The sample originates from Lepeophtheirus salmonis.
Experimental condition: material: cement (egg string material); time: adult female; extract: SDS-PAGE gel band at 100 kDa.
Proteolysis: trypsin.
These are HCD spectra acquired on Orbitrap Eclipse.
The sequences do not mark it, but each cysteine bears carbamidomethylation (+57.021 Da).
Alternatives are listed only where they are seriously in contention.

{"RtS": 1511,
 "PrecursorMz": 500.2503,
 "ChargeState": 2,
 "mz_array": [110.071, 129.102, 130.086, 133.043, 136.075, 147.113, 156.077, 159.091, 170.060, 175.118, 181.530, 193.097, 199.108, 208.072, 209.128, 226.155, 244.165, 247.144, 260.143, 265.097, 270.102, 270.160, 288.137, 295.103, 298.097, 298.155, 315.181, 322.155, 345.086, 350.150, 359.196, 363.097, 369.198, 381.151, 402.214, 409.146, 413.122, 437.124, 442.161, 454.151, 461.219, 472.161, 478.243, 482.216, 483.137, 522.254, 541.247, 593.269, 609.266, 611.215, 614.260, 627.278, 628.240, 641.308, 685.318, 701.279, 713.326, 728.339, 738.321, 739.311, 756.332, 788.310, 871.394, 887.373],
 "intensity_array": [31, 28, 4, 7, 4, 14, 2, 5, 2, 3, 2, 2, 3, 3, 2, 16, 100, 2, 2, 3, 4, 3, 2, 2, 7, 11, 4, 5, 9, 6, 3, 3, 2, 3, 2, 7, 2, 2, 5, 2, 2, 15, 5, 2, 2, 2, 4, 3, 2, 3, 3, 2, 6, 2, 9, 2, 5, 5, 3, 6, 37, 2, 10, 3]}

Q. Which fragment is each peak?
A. y(1)+ = 147.113 | y(2)+ = 244.165 | y(3)+ = 359.196 | y(4)+ = 522.254 | y(5)+ = 685.318 | y(6)+ = 871.394 | b(2)+ = 315.181 | b(3)+ = 478.243 | b(4)+ = 641.308 | b(5)+ = 756.332 | y(1)-H2O+ = 129.102 | y(1)-NH3+ = 130.086 | y(2)-H2O+ = 226.155 | b(2)-NH3+ = 298.155 | b(3)-NH3+ = 461.219 | b(5)-H2O+ = 738.321 | b(5)-NH3+ = 739.311 | a(5)+ = 728.339 | int(WY-CO) = 322.155 | int(WY) = 350.150 | int(YYD) = 442.161 | int(WYYD) = 628.240 | immonium Y = 136.075 | immonium W = 159.091

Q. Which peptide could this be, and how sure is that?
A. KWYYDPK (0.99)

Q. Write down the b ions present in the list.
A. b2, b3, b4 and b5.

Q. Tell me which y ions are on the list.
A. y1, y2, y3, y4, y5 and y6.

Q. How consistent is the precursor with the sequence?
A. Against the calculated m/z of 500.2504, the error is -0.1 ppm.